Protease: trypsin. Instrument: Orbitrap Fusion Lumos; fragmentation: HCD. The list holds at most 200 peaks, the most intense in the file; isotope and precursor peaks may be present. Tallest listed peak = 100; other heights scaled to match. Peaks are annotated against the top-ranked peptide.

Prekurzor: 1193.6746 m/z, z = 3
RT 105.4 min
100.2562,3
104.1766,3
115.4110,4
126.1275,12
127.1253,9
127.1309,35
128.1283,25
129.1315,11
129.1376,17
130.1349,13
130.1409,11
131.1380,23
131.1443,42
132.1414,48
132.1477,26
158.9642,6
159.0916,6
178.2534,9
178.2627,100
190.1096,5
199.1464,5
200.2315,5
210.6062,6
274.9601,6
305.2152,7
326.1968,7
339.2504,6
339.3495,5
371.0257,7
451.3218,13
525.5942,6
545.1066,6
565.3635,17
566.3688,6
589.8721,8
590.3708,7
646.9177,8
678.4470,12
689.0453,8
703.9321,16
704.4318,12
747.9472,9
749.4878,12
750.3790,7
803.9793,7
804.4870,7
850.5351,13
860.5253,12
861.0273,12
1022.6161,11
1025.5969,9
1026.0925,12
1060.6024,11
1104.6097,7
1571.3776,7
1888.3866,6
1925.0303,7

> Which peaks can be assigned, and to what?
126.13 = reporter, 127.13 = reporter, 127.13 = reporter, 128.13 = reporter, 129.13 = reporter, 129.14 = reporter, 130.13 = reporter, 130.14 = reporter, 131.14 = reporter, 131.14 = reporter, 132.14 = reporter, 132.15 = reporter, 159.09 = Imm-W, 305.22 = cleaved tag, 451.32 = y1, 565.36 = y2, 566.37 = y2 M+1, 589.87 = b6²⁺, 590.37 = b6²⁺ M+1, 678.45 = y3, 703.93 = b8²⁺, 704.43 = b8²⁺ M+1, 749.49 = y4, 803.98 = b10²⁺, 804.49 = b10²⁺ M+1, 850.54 = y5, 860.53 = b11²⁺, 861.03 = b11²⁺ M+1, 1022.62 = y7, 1025.60 = b14²⁺, 1026.09 = b14²⁺ M+1, 1060.60 = b15-NH3²⁺, 1104.61 = b16²⁺

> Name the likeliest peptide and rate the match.
[+304.2071]-GEAALK[+304.2071]IDSIISQDSAWYTATAINK[+304.2071]
Chance of being right: 0.99
Competing matches: -

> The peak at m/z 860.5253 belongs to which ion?
At m/z 860.5253: b11²⁺, corresponding to the first 11 residues (GEAALKIDSII), charge 2+.

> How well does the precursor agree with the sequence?
From the calculated m/z, 1193.6677, an error of +5.8 ppm follows.

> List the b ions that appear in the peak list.
b6, b8, b10, b11, b14 and b16.